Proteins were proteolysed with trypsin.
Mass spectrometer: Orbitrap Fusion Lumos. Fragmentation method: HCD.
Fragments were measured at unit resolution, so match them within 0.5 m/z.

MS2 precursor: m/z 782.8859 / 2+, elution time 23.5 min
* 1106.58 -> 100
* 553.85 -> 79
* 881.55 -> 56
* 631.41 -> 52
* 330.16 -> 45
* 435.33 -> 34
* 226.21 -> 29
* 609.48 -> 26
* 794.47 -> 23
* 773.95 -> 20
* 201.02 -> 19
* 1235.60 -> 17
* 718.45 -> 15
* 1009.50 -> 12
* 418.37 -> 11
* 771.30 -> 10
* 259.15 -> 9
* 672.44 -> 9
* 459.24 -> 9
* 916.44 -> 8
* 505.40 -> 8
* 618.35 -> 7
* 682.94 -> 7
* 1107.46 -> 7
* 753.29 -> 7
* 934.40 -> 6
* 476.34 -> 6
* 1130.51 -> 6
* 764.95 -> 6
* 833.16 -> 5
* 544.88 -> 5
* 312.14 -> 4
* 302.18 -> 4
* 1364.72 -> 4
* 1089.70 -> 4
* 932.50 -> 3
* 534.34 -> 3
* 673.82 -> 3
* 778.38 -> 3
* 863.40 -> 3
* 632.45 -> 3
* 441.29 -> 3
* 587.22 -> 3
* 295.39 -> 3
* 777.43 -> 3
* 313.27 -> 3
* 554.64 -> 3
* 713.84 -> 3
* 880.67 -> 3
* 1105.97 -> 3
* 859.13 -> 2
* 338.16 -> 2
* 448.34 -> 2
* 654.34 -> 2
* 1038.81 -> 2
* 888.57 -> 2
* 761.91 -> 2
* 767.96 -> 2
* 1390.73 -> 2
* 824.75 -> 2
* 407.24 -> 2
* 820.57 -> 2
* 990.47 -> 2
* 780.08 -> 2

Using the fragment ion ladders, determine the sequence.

With a charge of 2+, the precursor at m/z 782.8859 amounts to 1563.757 Da as a neutral molecule.

y series, read from the C-terminus, starting from water plus a proton (19.018):
y2 338.16: +319.14 = a gap that fits R + Y (order open)
y3 435.33: +97.17 = P
y4 534.34: +99.01 = V
y5 631.41: +97.07 = P
y6 794.47: +163.06 = Y
y7 881.55: +87.08 = S
y8 1009.50: +127.95 = K/Q
y9 1106.58: +97.08 = P
y10 1235.60: +129.02 = E
y11 1364.72: +129.12 = E
Intact peptide (MH+) less the final y ion: 200.04 = a gap that fits A + E, or L/I + S, or T + V (order open)

b ladder, starting at 1.007 for a proton, read from the N-terminus:
b2 201.02: +200.01 = a gap that fits A + E, or L/I + S, or T + V (order open)
b3 330.16: +129.14 = E
b4 459.24: +129.08 = E
b? 771.30: +312.06 = perhaps R + R
b? 934.40: +163.10 = Y
b? 1130.51: +196.11 = a gap that fits P + V (order open)
b? 1390.73: +260.22 = a gap that fits E + M, or F + L/I, or L/I + M(+15.99), or P + Y (order open)
Remaining mass between the last b ion and MH+ - H2O: 156.02 = R

Joining the ladders at b 1390.73 and y 338.16: 163.12 = Y

Sequence with mass gaps: <200.01>EEP(K/Q)SYPVPYR.

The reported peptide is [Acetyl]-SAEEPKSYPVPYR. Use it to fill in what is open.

Gap 200.01 -> [Acetyl]-SA (200.080)
Peptide mass: 1563.757 Da (calculated).

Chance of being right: 0.99
Peak annotations: {"338.16": "y(2)", "435.33": "y(3)", "534.34": "y(4)", "631.41": "y(5)", "794.47": "y(6)", "881.55": "y(7)", "1009.50": "y(8)", "505.40": "y(8)++", "1106.58": "y(9)", "553.85": "y(9)++", "1235.60": "y(10)", "618.35": "y(10)++", "1364.72": "y(11)", "682.94": "y(11)++", "718.45": "y(12)++", "201.02": "b(2)", "330.16": "b(3)", "459.24": "b(4)", "771.30": "b(7)", "934.40": "b(8)", "1130.51": "b(10)", "1390.73": "b(12)", "418.37": "y(3)-NH3", "777.43": "y(6)-NH3", "863.40": "y(7)-H2O", "1089.70": "y(9)-NH3", "609.48": "y(10)-H2O++", "312.14": "b(3)-H2O", "753.29": "b(7)-H2O", "916.44": "b(8)-H2O", "302.18": "a(3)", "773.95": "precursor-H2O++", "632.45": "y(5) isotope", "1107.46": "y(9) isotope"}